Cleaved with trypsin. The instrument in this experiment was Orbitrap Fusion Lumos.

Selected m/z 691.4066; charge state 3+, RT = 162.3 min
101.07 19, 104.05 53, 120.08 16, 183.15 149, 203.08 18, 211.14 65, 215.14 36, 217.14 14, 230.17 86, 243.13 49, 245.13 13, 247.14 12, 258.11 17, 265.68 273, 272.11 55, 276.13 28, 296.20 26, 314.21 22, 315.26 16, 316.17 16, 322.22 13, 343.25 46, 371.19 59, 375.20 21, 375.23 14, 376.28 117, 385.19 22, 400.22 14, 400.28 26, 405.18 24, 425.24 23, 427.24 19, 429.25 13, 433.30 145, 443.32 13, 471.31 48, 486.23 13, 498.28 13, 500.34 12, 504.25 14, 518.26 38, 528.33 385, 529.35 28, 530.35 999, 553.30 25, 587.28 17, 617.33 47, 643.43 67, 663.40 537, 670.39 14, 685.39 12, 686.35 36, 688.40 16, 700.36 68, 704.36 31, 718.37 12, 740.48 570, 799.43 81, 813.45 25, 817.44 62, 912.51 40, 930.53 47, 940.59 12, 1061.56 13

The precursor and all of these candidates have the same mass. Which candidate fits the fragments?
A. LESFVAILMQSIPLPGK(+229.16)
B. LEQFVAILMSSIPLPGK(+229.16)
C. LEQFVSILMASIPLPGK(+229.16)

C.

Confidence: very high, 99%
Peaks accounted for: 101.07 is Imm-Q, 104.05 is Imm-M, 120.08 is Imm-F, 183.15 is int IP-CO, 203.08 is int MA, 211.14 is int IP, 215.14 is a2, 217.14 is int LM-CO, 230.17 is cleaved tag, 243.13 is b2, 245.13 is int LM, 247.14 is int FV, 258.11 is int EQ, 265.68 is y3 2+, 276.13 is int QF, 296.20 is int SIL-H2O, 314.21 is int SIL, 316.17 is int LMA, 322.22 is y4 2+, 371.19 is b3, 375.20 is int QFV, 376.28 is y1, 405.18 is int EQF, 429.25 is int ILMA, 433.30 is y2, 504.25 is int EQFV, 518.26 is b4, 530.35 is y3, 617.33 is b5, 643.43 is y4, 686.35 is b6-H2O, 704.36 is b6, 740.48 is y5, 799.43 is b7-H2O, 817.44 is b7, 912.51 is b8-H2O, 930.53 is b8, 940.59 is y7, 1061.56 is b9